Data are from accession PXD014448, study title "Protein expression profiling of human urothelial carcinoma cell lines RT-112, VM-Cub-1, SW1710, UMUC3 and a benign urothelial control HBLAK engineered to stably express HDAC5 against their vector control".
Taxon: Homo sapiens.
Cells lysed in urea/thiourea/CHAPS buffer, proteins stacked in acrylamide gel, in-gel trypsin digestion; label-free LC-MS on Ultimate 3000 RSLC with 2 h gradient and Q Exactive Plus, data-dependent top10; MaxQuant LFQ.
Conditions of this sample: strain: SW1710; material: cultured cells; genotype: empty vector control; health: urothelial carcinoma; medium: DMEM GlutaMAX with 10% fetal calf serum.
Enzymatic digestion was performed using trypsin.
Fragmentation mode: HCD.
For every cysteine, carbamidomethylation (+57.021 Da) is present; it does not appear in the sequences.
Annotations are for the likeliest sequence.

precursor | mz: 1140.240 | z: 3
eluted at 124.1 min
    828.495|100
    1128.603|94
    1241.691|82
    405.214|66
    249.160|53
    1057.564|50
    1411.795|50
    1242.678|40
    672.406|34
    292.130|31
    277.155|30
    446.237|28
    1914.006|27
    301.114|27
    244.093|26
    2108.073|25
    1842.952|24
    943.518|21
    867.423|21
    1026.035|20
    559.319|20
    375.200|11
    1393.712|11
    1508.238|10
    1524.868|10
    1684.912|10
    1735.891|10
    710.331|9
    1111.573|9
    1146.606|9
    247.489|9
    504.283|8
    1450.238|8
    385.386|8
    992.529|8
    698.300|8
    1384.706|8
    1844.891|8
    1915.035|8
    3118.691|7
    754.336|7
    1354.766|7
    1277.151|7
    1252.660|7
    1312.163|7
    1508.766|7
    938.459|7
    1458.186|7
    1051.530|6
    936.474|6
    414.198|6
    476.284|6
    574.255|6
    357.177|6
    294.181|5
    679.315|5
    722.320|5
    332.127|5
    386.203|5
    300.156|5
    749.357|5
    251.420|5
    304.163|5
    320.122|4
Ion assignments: 249.160 (a(2)), 277.155 (b(2)), 292.130 (int(YQ)), 301.114 (int(AND)), 304.163 (y(2)), 332.127 (int(AME)), 357.177 (int(QVE)), 375.200 (y(3)), 405.214 (b(3)), 414.198 (int(LAND)), 446.237 (y(4)), 476.284 (a(4)), 504.283 (b(4)), 559.319 (y(5)), 672.406 (y(6)), 828.495 (y(8)), 867.423 (b(7)), 943.518 (y(9)), 1026.035 (y(20)^2+), 1057.564 (y(10)), 1111.573 (y(11)-NH3), 1128.603 (y(11)), 1146.606 (y(23)^2+), 1241.691 (y(12)), 1312.163 (y(26)^2+), 1354.766 (y(13)), 1384.706 (y(27)-H2O^2+), 1393.712 (y(27)^2+), 1411.795 (y(14)), 1524.868 (y(15)), 1684.912 (y(16)), 1842.952 (y(18)), 1914.006 (y(19)), 2108.073 (y(21))
Proposed peptides:
1) LYQVEYAMEAIGHAGTCLGILANDGVLLAAER (secure)
Mods: only the fixed ones
Chemical formula: C150H240N40O47S2
Intensity explained: 78%
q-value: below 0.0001
Organism: Homo sapiens
Precursor neutral mass: 3417.698 Da
Order not fixed by the main ion series: L1-Y2, M8-E9, A10-I11, G15-T16, G25-V26, E31-R32